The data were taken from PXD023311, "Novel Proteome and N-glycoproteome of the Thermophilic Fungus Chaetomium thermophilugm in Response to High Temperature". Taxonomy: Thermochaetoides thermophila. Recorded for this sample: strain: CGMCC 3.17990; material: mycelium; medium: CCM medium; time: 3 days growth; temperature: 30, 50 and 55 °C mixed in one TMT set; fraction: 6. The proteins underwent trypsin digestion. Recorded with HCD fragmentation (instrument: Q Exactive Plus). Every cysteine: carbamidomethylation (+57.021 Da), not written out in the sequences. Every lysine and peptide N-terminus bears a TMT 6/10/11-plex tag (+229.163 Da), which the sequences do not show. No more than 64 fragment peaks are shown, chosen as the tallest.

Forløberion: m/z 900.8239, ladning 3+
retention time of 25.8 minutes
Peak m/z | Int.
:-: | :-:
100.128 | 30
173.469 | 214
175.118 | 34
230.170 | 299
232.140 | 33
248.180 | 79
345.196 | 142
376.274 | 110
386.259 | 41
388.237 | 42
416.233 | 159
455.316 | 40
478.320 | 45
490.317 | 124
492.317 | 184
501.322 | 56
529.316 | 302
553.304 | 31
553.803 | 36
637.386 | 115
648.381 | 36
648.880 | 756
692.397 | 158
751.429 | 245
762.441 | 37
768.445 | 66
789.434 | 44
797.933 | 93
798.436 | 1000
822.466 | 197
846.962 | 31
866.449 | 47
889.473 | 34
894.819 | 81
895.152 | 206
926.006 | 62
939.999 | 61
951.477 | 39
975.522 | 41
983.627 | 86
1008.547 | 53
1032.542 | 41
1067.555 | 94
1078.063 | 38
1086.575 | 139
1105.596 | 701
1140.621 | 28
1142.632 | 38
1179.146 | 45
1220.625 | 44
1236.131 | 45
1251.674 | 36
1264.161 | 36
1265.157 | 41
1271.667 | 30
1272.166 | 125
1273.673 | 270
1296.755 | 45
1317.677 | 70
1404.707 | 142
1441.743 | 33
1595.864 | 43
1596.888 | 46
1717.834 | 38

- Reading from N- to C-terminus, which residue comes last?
  The residue is lysine (K).

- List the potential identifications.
  1. DALPKPTDSPDPWANFNK: 99%

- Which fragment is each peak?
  [(376.274, "y1"), (490.317, "y2"), (637.386, "y3"), (751.429, "y4"), (822.466, "y5"), (1008.547, "y6"), (1105.596, "y7"), (553.304, "y7^2"), (1220.625, "y8"), (1317.677, "y9"), (1404.707, "y10"), (1717.834, "y13"), (1086.575, "y15^2"), (345.196, "b1"), (416.233, "b2"), (529.316, "b3"), (983.627, "b5"), (492.317, "b5^2"), (1296.755, "b8"), (648.880, "b8^2"), (692.397, "b9^2"), (1595.864, "b11"), (798.436, "b11^2"), (846.962, "b12^2"), (939.999, "b13^2"), (975.522, "b14^2"), (1032.542, "b15^2"), (1078.063, "y15-17^2"), (789.434, "b11-18^2"), (388.237, "a2"), (501.322, "a3"), (894.819, "prec-18^3"), (895.152, "prec-17^3"), (455.316, "internal PK"), (768.445, "internal PKPTD"), (230.170, "intact tag"), (553.803, "y7^2 iso1")]

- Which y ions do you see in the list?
  y1, y2, y3, y4, y5, y6, y7, y8, y9, y10, y13 and y15.

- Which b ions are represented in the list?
  b1, b2, b3, b5, b8, b9, b11, b12, b13, b14 and b15.